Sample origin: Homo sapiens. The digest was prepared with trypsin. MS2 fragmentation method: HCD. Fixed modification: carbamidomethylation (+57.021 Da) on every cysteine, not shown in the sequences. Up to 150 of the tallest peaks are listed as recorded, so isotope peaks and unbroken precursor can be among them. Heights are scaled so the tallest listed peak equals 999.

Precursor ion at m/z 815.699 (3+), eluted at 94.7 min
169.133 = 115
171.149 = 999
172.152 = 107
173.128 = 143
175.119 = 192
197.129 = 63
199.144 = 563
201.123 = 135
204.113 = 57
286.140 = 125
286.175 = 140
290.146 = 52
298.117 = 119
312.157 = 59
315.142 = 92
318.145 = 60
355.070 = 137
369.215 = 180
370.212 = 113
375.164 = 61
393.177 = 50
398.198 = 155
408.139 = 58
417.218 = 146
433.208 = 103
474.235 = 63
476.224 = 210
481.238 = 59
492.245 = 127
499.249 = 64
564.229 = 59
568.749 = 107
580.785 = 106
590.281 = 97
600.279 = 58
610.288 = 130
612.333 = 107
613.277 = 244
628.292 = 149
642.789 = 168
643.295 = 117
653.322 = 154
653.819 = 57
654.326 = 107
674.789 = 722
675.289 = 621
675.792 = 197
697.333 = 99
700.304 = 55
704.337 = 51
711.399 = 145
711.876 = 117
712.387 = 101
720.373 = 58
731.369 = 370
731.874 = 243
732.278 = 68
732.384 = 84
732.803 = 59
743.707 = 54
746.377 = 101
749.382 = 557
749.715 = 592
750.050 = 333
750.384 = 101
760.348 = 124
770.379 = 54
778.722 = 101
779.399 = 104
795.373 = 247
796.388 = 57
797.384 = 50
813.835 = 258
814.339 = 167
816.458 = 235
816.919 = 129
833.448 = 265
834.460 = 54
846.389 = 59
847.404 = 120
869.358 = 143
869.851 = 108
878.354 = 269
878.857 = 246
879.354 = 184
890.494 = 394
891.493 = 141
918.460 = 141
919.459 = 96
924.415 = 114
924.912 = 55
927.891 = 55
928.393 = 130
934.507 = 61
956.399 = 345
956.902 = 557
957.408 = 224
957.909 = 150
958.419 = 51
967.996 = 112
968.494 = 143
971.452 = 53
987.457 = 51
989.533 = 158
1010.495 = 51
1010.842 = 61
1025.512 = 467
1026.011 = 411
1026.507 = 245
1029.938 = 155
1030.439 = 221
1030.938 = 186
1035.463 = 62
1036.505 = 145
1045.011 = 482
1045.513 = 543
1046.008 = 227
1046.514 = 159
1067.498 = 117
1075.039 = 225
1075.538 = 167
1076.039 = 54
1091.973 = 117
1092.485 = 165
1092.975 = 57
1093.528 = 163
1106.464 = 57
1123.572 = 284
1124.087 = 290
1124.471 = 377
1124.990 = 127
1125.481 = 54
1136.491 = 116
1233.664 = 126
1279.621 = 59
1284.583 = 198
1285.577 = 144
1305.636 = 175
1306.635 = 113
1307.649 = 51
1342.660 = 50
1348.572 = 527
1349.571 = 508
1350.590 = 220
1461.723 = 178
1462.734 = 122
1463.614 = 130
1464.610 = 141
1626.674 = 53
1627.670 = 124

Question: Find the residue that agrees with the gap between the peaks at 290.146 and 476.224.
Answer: Gap of 186.078 observed, consistent with residue mass 186.079 for tryptophan (W).

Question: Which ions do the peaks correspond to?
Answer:
mz,ion
171.149,a2
172.152,a2+i
175.119,y1
199.144,b2
286.140,GVE internal
286.175,b3
290.146,y2
369.215,b4-H2O
393.177,STFG internal
408.139,EYD internal
433.208,FGVE internal
476.224,y3
568.749,y8^2
613.277,y4
642.789,y10-CH4SO^2
643.295,y10-CH4SO^2+i
674.789,y10^2
675.289,y10^2+i
675.792,y10^2+2i
760.348,y5
813.835,y12^2
814.339,y12^2+i
869.358,y13-H2O^2
878.354,y13^2
878.857,y13^2+i
879.354,y13^2+2i
927.891,y14^2
956.399,y15^2
956.902,y15^2+i
957.408,y15^2+2i
957.909,y15^2+3i
971.452,y7-CH4SO
1029.938,y16^2
1030.439,y16^2+i
1030.938,y16^2+2i
1136.491,y8
1348.572,y10
1349.571,y10+i
1463.614,y11
1464.610,y11+i
1626.674,y12

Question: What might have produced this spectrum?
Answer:
* VVSTFGVEYDPDTM[+15.9949]QFHWDR	firm
Probable co-eluting peptide: PSGSLGIVSNNSVETIGLLQSTSGK (3+), giving b6 499.249, b7 612.333, b8 711.399, y9 890.494, y12 1233.664